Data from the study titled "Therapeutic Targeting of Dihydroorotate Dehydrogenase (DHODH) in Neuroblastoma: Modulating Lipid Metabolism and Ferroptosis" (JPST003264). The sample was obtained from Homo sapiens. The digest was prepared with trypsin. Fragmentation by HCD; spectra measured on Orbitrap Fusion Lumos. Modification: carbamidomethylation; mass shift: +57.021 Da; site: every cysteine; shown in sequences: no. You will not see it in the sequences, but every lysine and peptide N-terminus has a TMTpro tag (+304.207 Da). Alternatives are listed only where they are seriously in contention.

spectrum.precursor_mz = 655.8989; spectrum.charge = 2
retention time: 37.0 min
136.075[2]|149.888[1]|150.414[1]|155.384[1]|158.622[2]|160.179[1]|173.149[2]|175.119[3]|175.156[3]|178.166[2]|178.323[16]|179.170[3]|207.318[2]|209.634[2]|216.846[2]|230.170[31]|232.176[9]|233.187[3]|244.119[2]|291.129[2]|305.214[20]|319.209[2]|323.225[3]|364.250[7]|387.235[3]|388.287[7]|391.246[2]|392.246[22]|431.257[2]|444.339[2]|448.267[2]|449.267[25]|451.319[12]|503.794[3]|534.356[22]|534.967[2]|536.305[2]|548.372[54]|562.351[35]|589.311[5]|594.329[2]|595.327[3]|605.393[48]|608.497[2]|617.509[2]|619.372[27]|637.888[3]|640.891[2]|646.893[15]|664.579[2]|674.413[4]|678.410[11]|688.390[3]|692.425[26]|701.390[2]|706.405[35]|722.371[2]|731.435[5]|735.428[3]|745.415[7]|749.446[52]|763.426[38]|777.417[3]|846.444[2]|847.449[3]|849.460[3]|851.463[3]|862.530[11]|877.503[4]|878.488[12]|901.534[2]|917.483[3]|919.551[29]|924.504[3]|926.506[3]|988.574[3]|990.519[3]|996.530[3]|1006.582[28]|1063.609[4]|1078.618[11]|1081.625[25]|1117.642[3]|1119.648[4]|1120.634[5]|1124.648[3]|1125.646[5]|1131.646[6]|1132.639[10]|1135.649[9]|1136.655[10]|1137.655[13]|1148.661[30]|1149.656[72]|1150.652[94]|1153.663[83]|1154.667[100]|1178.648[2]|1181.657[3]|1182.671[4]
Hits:
1. SGLGSGPK - secure, 99%
Modified residues: only the fixed ones
Chemical formula: C45[13C]14H101N11[15N]4O17
Precursor error: -1.4 ppm
Bonds covered: 7 of 7
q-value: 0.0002
Protein match: Glutathione S-transferase 3, mitochondrial (MGST3, O14880)
Species: Homo sapiens
Order taken from the database: none
Annotation:
305.214	tag ion
364.250	a_1+
392.246	b_1+
431.257	b_2-H2O+
449.267	b_2+
451.319	y_1+
534.356	a_3+
548.372	y_2+
562.351	b_3+
605.393	y_3+
619.372	b_4+
646.893	precursor-H2O++
674.413	y_4-H2O+
678.410	a_5+
688.390	b_5-H2O+
692.425	y_4+
706.405	b_5+
731.435	y_5-H2O+
735.428	a_6+
745.415	b_6-H2O+
749.446	y_5+
763.426	b_6+
862.530	y_6+
901.534	y_7-H2O+
919.551	y_7+